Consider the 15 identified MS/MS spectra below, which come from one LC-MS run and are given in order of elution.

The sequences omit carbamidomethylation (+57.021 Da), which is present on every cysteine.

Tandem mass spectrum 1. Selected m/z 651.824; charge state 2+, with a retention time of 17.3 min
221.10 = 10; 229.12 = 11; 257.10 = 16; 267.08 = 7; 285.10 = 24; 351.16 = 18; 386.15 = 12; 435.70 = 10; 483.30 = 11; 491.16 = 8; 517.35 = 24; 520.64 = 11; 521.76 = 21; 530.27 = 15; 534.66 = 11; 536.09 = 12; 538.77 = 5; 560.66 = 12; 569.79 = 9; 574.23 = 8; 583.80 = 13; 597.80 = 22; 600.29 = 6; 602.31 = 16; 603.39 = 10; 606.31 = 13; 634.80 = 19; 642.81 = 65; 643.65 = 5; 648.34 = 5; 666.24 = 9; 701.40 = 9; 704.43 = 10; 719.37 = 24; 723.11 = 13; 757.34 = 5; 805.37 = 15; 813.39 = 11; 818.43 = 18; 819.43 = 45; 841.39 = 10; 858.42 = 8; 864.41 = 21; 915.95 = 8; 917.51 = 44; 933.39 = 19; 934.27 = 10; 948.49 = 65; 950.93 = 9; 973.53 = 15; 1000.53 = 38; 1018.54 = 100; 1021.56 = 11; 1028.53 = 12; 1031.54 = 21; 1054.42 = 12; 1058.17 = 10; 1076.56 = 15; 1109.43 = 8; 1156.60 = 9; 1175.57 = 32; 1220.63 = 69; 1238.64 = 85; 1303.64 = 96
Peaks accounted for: y6 at 719.37, y7 +V at 818.43, y8 +V at 917.51, y9 +T at 1018.54, b2 +M(ox)H at 285.10, b3 +T at 386.15, b7 at 841.39, y9-18 at 1000.53, y10-17(2+) at 569.79, b2-64 at 221.10, a7 at 813.39, prec-18(2+) at 642.81
Likeliest peptide: M(ox)HTVVEQVTSR - very high
Intensity explained: 28%

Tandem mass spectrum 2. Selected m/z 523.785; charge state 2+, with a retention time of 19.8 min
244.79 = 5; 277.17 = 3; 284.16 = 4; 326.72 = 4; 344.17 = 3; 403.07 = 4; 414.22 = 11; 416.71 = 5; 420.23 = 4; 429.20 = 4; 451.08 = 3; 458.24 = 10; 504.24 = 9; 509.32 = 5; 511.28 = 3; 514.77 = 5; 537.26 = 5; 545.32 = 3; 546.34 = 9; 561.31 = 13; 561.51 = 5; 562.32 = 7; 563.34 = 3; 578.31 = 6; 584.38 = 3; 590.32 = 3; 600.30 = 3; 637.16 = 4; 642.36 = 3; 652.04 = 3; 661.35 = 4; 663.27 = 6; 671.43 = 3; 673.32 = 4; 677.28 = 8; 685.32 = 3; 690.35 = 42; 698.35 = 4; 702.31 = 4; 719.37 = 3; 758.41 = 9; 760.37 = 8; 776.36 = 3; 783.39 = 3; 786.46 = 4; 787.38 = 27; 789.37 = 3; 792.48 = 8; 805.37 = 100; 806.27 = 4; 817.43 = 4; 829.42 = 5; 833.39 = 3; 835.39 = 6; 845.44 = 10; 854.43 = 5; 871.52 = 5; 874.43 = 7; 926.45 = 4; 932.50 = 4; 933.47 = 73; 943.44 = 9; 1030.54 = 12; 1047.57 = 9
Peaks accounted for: y4 at 561.31, y5 +E at 690.35, y6 +D at 805.37, y7 +K at 933.47, y2-17 at 344.17, y6-18 at 787.38, y7-18(2+) at 458.24, b7-18 at 854.43
Likeliest peptide: LKDETVWR - high
Intensity explained: 49%

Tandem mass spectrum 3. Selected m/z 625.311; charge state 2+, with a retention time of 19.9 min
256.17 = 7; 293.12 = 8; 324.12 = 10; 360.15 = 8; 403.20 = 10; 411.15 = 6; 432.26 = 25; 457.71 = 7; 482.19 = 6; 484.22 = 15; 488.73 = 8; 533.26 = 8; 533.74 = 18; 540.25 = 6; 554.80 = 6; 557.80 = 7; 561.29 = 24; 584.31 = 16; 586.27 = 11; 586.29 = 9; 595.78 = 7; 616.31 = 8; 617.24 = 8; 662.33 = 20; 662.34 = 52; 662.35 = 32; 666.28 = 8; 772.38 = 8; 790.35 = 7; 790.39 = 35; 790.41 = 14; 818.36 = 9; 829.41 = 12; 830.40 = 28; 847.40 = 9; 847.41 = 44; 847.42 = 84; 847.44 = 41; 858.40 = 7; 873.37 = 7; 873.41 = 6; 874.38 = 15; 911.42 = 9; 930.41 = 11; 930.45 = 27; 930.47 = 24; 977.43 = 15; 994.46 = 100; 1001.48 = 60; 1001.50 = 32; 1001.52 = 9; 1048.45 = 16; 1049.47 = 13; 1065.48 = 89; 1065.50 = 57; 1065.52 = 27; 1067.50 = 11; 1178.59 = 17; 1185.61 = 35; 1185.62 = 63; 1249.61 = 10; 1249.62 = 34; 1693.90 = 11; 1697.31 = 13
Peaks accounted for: y4 at 432.26, y5 +E at 561.29, y6 +T at 662.34, y7 +Q at 790.41, y8 +G at 847.42, y9 +M(ox) at 994.46, y10 +A at 1065.50, y10(2+) at 533.26, y11 +I at 1178.59, b4 at 403.20, b8 at 818.36, y7-18 at 772.38, y8-18 at 829.41, y8-17 at 830.40, y9-17 at 977.43, y9-18(2+) at 488.73, y10-64 at 1001.50, prec-18(2+) at 616.31, prec at 1249.62
Likeliest peptide: AIAM(ox)GQTEGLSR - very high
Intensity explained: 40%

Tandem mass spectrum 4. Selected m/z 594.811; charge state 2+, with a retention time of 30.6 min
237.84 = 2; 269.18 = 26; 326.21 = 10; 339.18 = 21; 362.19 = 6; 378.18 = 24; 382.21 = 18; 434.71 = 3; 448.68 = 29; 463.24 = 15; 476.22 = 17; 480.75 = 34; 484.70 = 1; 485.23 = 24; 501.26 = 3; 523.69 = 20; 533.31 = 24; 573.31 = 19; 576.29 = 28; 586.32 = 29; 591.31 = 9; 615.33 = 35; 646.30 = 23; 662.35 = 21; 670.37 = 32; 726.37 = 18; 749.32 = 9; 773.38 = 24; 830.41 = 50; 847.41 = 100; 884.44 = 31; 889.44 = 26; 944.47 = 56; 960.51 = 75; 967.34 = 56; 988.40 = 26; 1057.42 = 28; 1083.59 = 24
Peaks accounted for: y4 at 362.19, y5 +T at 463.24, y6 +Q at 591.31, y7 +A at 662.35, y9 +GQ at 847.41, y10 +L at 960.51, y10(2+) at 480.75, b7 at 726.37, b9 +TG at 884.44, y8-17 at 773.38, y9-17 at 830.41
Likeliest peptide: DLLGQAQTGTGK - very high
Intensity explained: 39%

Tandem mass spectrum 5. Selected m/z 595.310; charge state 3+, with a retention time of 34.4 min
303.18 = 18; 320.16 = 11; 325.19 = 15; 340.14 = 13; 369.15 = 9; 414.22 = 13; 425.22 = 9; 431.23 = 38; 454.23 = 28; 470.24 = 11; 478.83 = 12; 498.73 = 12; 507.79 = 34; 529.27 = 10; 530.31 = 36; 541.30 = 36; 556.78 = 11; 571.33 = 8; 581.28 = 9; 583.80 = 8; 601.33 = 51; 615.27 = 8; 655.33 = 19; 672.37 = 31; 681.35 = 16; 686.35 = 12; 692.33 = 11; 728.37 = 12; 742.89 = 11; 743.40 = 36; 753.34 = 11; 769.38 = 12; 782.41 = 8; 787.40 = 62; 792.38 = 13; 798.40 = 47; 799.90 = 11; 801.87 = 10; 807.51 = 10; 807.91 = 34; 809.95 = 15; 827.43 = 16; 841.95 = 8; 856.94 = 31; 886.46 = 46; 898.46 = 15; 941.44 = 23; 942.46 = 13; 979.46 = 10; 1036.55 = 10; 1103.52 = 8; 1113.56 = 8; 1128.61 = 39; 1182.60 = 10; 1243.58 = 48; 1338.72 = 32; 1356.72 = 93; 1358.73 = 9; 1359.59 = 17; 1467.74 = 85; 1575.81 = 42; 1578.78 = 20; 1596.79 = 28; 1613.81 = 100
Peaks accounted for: y2 +QR at 303.18, y3 +Q at 431.23, y4 +V at 530.31, y5 +A at 601.33, y6 +A at 672.37, y7 +D at 787.40, y8 +V at 886.46, y9(2+) +K at 507.79, y10 +N at 1128.61, y12 +LD at 1356.72, y13(2+) +Q at 742.89, y14 +E at 1613.81, y15(2+) +V at 856.94, b5 at 541.30, b8 +DNK at 898.46, b10(2+) +VD at 556.78, y3-17 at 414.22, y7-18 at 769.38, y12-18 at 1338.72, y13-17 at 1467.74, y14-17 at 1596.79, y14-18(2+) at 798.40, b7-17 at 753.34, b11-17(2+) at 583.80
Likeliest peptide: AVEQLDNKVDAAVQQR - very high
Intensity explained: 60%

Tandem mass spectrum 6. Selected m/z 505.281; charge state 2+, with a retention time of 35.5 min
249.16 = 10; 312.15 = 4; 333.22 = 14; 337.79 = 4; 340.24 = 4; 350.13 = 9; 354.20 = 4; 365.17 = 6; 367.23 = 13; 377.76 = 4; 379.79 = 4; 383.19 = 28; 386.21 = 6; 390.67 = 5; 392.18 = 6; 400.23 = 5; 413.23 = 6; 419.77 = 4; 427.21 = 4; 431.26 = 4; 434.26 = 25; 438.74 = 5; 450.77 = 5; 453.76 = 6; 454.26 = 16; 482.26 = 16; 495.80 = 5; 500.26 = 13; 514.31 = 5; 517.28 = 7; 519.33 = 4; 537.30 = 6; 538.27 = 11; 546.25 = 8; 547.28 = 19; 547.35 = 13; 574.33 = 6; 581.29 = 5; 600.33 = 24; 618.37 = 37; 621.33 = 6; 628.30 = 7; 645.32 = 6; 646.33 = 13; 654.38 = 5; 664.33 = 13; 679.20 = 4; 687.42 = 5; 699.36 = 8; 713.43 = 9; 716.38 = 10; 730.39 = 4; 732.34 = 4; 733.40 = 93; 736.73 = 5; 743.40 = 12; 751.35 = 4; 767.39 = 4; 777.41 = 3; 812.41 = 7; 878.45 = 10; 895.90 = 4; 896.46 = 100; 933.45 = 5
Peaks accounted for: y3 +VSK at 333.22, y4 +T at 434.26, y5 +L at 547.35, y6 +A at 618.37, y7 +D at 733.40, y8 +Y at 896.46, b3 +IYD at 392.18, y7-17 at 716.38, y8-18 at 878.45, a2 at 249.16, int(YDA) at 350.13
Likeliest peptide: IYDALTVSK - very high
Intensity explained: 46%

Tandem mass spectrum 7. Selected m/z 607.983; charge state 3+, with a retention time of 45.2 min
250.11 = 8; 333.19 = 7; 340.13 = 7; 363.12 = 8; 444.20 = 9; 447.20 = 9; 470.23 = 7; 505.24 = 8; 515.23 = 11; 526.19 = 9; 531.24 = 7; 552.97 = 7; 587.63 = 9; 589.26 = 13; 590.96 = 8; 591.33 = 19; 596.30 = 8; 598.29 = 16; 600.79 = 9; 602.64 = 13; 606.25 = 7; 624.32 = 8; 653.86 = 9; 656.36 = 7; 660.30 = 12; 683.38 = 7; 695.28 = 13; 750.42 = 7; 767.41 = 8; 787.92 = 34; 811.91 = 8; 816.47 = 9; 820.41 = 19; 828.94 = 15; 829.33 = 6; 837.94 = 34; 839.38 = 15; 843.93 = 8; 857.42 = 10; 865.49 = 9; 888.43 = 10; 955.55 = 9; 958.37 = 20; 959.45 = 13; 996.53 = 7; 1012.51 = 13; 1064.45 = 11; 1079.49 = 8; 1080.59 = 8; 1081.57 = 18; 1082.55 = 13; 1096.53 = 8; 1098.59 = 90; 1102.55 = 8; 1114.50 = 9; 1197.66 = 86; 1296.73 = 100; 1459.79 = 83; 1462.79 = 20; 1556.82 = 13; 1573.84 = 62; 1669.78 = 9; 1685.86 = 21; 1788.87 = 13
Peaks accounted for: y3 +ASR at 333.19, y11 at 1098.59, y12 +V at 1197.66, y13 +V at 1296.73, y14 +Y at 1459.79, y15 +N at 1573.84, y16(2+) +T at 837.94, b4 at 526.19, y11-18 at 1080.59, y11-17 at 1081.57, y15-17 at 1556.82, y16-18(2+) at 828.94
Likeliest peptide: M(ox)TNYVVPAGIRVGDASR - very high
Intensity explained: 48%

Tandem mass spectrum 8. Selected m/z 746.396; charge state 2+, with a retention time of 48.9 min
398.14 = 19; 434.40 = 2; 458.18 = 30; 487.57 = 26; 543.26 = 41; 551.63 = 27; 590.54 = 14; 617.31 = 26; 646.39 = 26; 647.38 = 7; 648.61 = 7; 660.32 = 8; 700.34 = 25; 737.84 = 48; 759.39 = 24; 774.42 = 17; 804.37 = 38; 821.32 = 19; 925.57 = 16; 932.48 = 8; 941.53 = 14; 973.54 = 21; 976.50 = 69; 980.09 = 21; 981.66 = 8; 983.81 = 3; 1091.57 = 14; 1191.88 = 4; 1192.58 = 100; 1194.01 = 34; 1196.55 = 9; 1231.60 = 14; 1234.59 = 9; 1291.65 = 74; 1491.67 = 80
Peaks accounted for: y6 at 646.39, y7 +Q at 774.42, y10 +DTT at 1091.57, y11 +T at 1192.58, y12 +V at 1291.65, b6 at 617.31, b7-18 at 700.34
Likeliest peptide: SIVTDTTQSAVELK - high
Intensity explained: 31%

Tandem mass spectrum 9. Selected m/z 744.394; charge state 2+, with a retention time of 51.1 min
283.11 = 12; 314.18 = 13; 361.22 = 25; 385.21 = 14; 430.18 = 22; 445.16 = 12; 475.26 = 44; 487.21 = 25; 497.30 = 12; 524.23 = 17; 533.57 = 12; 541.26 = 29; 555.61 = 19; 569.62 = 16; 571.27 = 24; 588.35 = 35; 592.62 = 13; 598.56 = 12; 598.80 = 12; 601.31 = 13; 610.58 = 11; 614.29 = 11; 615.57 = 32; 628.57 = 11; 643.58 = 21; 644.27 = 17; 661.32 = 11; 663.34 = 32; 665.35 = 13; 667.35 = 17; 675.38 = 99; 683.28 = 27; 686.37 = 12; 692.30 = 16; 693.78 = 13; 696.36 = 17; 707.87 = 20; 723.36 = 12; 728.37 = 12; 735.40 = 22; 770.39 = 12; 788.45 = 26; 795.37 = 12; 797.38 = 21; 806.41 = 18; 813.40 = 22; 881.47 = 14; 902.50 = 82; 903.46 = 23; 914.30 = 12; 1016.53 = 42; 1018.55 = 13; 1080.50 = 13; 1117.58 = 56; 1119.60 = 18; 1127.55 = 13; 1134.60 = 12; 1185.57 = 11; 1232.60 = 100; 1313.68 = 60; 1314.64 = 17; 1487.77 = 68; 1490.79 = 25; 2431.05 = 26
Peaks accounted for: y3 +VSR at 361.22, y4 +N at 475.26, y5 +L at 588.35, y6 +S at 675.38, y7 +L at 788.45, y8 +N at 902.50, y9 +N at 1016.53, y10 +T at 1117.58, y11 +D at 1232.60, b8 at 813.40, b11 +SLN at 1127.55, b13 +VS at 1313.68, y12-17 at 1314.64, b7-17 at 683.28, prec-18(2+) at 735.40, prec at 1487.77, int(DTNN) at 445.16
Likeliest peptide: GVVDTNNLSLNVSR - very high
Intensity explained: 49%

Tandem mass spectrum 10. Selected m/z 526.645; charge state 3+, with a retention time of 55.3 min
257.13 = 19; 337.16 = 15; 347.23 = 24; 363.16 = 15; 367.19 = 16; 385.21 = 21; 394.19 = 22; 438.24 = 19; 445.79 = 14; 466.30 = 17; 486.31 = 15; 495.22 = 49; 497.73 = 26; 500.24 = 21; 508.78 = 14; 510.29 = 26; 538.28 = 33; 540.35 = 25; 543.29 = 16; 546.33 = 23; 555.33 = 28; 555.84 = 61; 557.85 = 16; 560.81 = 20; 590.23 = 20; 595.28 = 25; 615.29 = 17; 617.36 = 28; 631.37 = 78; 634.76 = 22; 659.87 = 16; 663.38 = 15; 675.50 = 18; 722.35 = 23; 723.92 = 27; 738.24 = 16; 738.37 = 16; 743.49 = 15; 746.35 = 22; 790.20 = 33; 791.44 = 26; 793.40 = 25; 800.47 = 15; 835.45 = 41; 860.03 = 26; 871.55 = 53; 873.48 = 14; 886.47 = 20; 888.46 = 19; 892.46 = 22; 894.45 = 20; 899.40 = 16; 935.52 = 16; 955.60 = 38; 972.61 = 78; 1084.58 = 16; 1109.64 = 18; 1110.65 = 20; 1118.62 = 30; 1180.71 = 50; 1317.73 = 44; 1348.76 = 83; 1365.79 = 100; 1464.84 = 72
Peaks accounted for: y3 +TVK at 347.23, y7 at 743.49, y9 +GA at 871.55, y10 +T at 972.61, y11 +H at 1109.64, y11(2+) at 555.33, y12 +A at 1180.71, y14 +NA at 1365.79, y15 +V at 1464.84, b9 at 835.45, b12 +LGL at 1118.62, y10-17 at 955.60, y11-18(2+) at 546.33, y13-18(2+) at 617.36, y14-17 at 1348.76, y15-18(2+) at 723.92, y11 13C at 1110.65
Likeliest peptide: LVNAAHTGALGLLTVK - very high
Intensity explained: 40%

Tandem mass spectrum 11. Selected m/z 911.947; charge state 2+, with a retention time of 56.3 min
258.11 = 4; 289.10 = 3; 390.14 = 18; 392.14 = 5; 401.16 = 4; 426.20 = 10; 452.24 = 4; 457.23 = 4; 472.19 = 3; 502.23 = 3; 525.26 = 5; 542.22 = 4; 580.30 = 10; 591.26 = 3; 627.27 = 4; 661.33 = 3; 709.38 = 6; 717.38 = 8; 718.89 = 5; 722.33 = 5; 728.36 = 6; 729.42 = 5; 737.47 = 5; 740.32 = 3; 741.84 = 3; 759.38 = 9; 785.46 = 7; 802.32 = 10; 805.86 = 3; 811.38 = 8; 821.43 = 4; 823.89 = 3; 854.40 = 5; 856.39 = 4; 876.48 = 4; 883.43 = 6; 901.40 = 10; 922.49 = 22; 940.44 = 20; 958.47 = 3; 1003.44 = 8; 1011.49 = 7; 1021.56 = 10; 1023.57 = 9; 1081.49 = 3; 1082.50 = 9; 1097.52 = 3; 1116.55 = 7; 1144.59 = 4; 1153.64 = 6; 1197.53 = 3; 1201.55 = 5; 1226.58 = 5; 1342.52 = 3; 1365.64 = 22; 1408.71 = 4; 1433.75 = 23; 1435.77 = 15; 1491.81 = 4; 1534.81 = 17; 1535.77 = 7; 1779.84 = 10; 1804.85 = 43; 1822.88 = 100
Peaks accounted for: y4 at 452.24, y5 +Q at 580.30, y8 +TLQ at 922.49, y9 +V at 1021.56, y13 at 1433.75, y13(2+) at 717.38, y14 +T at 1534.81, b2 +CQ at 289.10, b3 +T at 390.14, b8 at 901.40, b10-18 at 1097.52, b11-17 at 1226.58, prec at 1822.88
Likeliest peptide: CQTPSDLVTLQQAYAK - high
Intensity explained: 40%

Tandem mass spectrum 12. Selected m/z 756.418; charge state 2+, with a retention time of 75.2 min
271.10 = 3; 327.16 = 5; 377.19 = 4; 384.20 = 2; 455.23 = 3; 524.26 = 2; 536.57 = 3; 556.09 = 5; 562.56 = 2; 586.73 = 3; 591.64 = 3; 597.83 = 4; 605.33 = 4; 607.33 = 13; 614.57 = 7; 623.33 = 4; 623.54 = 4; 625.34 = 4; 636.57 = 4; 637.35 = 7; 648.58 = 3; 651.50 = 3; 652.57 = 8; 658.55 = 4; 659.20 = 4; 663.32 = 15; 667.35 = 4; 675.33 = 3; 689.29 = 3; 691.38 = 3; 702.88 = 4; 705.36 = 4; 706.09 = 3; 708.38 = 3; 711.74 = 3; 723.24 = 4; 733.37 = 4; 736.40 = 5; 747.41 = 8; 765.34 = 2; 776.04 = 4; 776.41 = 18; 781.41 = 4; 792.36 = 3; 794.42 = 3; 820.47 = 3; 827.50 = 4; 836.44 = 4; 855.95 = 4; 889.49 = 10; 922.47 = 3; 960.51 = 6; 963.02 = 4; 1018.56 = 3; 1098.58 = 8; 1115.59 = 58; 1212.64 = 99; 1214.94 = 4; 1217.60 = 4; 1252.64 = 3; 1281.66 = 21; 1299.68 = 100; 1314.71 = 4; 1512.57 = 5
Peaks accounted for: y7 at 663.32, y8 +L at 776.41, y9 +I at 889.49, y10 +E at 1018.56, y11 +P at 1115.59, y12 +P at 1212.64, y13 +S at 1299.68, b6 at 623.33, y11-17 at 1098.58, y12-18(2+) at 597.83, y13-18 at 1281.66, b6-18 at 605.33, prec-18(2+) at 747.41
Likeliest peptide: LVSPPEILDAVSSGK - high
Intensity explained: 63%

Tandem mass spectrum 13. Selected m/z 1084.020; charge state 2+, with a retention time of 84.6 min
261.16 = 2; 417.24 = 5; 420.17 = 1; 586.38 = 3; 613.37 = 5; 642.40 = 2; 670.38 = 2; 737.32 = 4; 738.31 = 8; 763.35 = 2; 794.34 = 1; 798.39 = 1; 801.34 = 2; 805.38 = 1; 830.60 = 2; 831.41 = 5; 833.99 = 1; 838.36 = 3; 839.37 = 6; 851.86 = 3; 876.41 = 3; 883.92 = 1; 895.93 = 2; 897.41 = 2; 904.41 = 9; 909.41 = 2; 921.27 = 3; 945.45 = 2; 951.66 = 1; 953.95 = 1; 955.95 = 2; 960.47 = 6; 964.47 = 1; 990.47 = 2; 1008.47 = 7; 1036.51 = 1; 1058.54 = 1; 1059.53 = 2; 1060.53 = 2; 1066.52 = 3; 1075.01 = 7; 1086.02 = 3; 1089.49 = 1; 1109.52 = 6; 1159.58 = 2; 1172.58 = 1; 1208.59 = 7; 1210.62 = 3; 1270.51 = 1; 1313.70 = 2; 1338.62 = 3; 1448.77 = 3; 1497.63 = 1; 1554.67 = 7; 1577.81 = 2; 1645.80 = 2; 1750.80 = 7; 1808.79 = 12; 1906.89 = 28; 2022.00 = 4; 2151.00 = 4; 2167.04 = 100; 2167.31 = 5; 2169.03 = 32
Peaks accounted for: y6 at 737.32, y7 +T at 838.36, y9 +GL at 1008.47, y10 +T at 1109.52, y11 +V at 1208.59, y13 +CE at 1497.63, y14 +G at 1554.67, y16 +PV at 1750.80, y17(2+) +G at 904.41, y18 +V at 1906.89, y18(2+) at 953.95, b2 +FL at 261.16, b4 +VG at 417.24, b6 +PV at 613.37, b7 +G at 670.38, b10 +CEV at 1058.54, b11 +T at 1159.58, b15 at 1577.81, y9-18 at 990.47, y18-17(2+) at 945.45, prec-18(2+) at 1075.01, prec at 2167.04
Likeliest peptide: FLVGPVGCEVTGLTFADDNR - very high
Intensity explained: 59%

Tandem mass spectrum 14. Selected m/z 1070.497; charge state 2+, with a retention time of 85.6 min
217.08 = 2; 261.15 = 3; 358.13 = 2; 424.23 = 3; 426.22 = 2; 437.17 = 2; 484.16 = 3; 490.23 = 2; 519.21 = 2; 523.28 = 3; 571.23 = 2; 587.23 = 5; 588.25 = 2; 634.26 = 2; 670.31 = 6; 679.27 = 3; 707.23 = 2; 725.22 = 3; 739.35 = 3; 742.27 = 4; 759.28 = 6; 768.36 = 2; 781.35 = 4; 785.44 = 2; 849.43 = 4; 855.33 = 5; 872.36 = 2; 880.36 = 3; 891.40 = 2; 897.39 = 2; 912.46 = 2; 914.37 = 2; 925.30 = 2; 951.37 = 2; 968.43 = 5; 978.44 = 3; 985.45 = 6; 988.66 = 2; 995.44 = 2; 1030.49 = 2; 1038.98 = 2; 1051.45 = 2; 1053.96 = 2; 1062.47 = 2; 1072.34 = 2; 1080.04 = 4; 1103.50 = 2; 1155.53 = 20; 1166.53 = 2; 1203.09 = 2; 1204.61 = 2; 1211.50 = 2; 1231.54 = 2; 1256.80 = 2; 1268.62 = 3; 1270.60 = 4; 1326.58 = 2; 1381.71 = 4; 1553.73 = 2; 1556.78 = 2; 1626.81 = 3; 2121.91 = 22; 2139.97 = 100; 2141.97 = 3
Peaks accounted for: y2 +NK at 261.15, y3 +Y at 424.23, y4 +V at 523.28, y5 +M(ox) at 670.31, y9 at 1155.53, y10 +I at 1268.62, y11 +L at 1381.71, y13 +GD at 1553.73, b6 at 587.23, b8 +GD at 759.28, b9 +L at 872.36, b10 +I at 985.45, y6-17 at 781.35, y10-64 at 1204.61, y13-18(2+) at 768.36, b8-17 at 742.27, b9-17 at 855.33, b10-17 at 968.43, b12-18 at 1211.50, prec at 2139.97, int(DNAG) at 358.13
Likeliest peptide: NATDNAGDLIDELQM(ox)VYNK - high
Intensity explained: 61%

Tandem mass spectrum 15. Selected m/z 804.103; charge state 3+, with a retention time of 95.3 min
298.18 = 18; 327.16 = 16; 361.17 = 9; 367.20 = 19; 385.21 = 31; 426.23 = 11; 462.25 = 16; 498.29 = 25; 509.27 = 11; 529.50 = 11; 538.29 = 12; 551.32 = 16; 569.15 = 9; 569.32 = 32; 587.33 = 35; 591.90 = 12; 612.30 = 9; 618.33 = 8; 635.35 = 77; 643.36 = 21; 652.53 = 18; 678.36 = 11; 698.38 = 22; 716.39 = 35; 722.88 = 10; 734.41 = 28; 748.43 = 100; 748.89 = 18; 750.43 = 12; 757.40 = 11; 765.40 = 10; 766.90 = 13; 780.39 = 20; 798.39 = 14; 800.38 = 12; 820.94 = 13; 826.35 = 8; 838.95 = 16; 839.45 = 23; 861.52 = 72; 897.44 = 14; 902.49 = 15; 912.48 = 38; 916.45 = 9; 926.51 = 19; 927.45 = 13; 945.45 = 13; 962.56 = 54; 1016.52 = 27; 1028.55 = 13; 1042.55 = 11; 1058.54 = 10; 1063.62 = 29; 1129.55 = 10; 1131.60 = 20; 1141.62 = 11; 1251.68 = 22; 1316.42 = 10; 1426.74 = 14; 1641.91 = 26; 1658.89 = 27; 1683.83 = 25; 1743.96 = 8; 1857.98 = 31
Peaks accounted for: y4 at 538.29, y5 +P at 635.35, y6 +L at 748.43, y7 +I at 861.52, y8 +T at 962.56, y9 +T at 1063.62, y11 +ST at 1251.68, y16(2+) at 838.95, y17(2+) +F at 912.48, b6 at 587.33, b7 +F at 734.41, b9 +PA at 902.49, y5-17 at 618.33, y16-18 at 1658.89, b4-18 at 385.21, b5-18 at 498.29, b6-18 at 569.32, b7-18 at 716.39, b11-18 at 1042.55, b12-18 at 1141.62, int(LPS) at 298.18, int(PASAV) at 426.23, y16(2+) 13C at 839.45
Likeliest peptide: SLTTIAFPASAVSTTTILPSYIR - high
Intensity explained: 55%

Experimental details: The protease used was trypsin. Spectra from timsTOF Pro.